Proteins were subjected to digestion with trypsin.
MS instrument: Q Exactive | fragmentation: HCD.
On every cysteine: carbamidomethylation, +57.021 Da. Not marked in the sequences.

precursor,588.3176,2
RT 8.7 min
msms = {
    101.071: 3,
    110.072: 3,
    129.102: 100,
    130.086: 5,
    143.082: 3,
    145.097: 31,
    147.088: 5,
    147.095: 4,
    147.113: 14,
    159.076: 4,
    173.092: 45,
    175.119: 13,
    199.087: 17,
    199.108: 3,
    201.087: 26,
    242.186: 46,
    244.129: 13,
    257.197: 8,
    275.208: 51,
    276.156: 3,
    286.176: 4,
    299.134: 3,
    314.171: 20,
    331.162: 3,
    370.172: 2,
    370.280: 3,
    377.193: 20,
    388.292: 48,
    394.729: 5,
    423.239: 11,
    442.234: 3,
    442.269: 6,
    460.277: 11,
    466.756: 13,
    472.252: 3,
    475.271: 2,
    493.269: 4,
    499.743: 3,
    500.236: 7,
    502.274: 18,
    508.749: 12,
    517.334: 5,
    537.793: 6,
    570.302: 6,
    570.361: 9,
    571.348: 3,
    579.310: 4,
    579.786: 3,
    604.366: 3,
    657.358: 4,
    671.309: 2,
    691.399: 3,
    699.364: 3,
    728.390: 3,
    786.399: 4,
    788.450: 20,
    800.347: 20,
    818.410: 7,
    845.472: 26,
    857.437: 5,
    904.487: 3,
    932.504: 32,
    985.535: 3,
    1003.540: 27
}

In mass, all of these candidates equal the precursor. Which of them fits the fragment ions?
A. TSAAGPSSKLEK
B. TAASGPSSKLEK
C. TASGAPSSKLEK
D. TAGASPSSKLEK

B = TAASGPSSKLEK.

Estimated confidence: very high
Assignments: 147.113 is y1 +K, 276.156 is y2 +E, 517.334 is y4 +KL, 604.366 is y5 +S, 691.399 is y6 +S, 788.450 is y7 +P, 394.729 is y7(2+), 845.472 is y8 +G, 423.239 is y8(2+), 932.504 is y9 +S, 466.756 is y9(2+), 1003.540 is y10 +A, 502.274 is y10(2+), 537.793 is y11(2+) +A, 173.092 is b2 +TA, 244.129 is b3 +A, 331.162 is b4 +S, 129.102 is y1-H2O, 130.086 is y1-NH3, 985.535 is y10-H2O, 493.269 is y10-H2O(2+), 370.172 is b5-H2O, 442.234 is b10-NH3(2+), 145.097 is a2, 579.310 is prec-H2O(2+)